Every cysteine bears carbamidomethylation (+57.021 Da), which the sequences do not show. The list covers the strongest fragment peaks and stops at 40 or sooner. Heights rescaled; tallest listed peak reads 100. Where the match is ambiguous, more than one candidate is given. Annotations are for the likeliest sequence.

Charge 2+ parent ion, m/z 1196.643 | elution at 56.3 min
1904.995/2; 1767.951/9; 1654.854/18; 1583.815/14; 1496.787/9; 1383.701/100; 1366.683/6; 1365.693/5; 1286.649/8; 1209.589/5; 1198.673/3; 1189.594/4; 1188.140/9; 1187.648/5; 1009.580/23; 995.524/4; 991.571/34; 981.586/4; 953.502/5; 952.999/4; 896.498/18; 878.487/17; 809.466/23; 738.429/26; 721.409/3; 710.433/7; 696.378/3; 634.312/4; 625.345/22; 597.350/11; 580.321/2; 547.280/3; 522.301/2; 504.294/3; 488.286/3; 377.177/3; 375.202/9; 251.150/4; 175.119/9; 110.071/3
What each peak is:
175.119 → y1
377.177 → y3
547.280 → y5
634.312 → y6
1189.594 → y11
1286.649 → y12
1383.701 → y13
1496.787 → y14
1583.815 → y15
1654.854 → y16
1767.951 → y17
1904.995 → y18
952.999 → y18²⁺
375.202 → b3
488.286 → b4
625.345 → b5
738.429 → b6
809.466 → b7
896.498 → b8
1009.580 → b9
1365.693 → y13-H2O
1366.683 → y13-NH3
721.409 → b6-NH3
878.487 → b8-H2O
991.571 → b9-H2O
597.350 → a5
710.433 → a6
981.586 → a9
251.150 → int. LH
110.071 → immonium H
953.502 → y18²⁺ isotope
Rank 1: LFNLHLASLPPGHTLFSGISDR, very high
PTMs: none
Elemental formula: C110H170N30O30
Share of listed intensity explained: 92%
Backbone bonds with an ion: 13 of 21
Organism: Homo sapiens
Residues the ladder does not order: L1-N3, G12-F16, G18-I19, S20-D21

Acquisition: Derived from Homo sapiens. The protease here was trypsin. Fragmentation technique: HCD.